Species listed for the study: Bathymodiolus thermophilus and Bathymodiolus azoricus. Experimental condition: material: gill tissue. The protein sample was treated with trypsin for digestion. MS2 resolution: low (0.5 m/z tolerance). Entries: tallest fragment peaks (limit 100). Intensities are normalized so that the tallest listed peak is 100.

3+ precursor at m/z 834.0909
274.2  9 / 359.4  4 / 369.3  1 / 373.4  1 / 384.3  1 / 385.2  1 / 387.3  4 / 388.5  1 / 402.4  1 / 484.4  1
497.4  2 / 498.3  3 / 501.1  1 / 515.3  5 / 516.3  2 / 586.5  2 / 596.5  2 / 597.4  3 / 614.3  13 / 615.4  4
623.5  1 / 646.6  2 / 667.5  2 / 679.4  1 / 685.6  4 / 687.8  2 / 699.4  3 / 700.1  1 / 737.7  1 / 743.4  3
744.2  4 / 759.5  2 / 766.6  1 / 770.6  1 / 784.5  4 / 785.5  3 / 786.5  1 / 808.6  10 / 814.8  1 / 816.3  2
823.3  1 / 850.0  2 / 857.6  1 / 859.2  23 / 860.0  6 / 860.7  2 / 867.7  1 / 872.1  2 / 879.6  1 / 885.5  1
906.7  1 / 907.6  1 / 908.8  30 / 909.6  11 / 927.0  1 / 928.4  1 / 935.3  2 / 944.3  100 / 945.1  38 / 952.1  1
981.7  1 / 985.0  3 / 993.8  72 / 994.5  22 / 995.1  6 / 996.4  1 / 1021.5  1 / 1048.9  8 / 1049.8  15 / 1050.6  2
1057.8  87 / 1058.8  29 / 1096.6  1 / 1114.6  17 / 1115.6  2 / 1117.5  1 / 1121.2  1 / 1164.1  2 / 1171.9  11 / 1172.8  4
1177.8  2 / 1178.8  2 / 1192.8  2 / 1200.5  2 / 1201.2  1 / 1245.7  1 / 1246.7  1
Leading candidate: TGDIQVAVTEIQSHDFIQEEIK 99%
Mods: none
Calculated monoisotopic mass: 2499.2493 Da
Precursor mass error: +0.6 ppm
Intensity explained: 66%
Bonds covered: 11 of 21
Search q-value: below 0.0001
Measured neutral mass: 2499.251 Da
Fragment matches:
* 646.6 = y5
* 744.2 = y12^2
* 808.6 = y13^2
* 859.2 = y14^2
* 908.8 = y15^2
* 944.3 = y16^2
* 993.8 = y17^2
* 1057.8 = y18^2
* 1114.6 = y19^2
* 743.4 = y19^3
* 1171.9 = y20^2
* 1200.5 = y21^2
* 274.2 = b3
* 387.3 = b4
* 515.3 = b5
* 614.3 = b6
* 685.6 = b7
* 784.5 = b8
* 498.3 = b5-NH3
* 596.5 = b6-H2O
* 597.4 = b6-NH3
* 359.4 = a4
* 388.5 = b4+i
* 516.3 = b5+i
* 615.4 = b6+i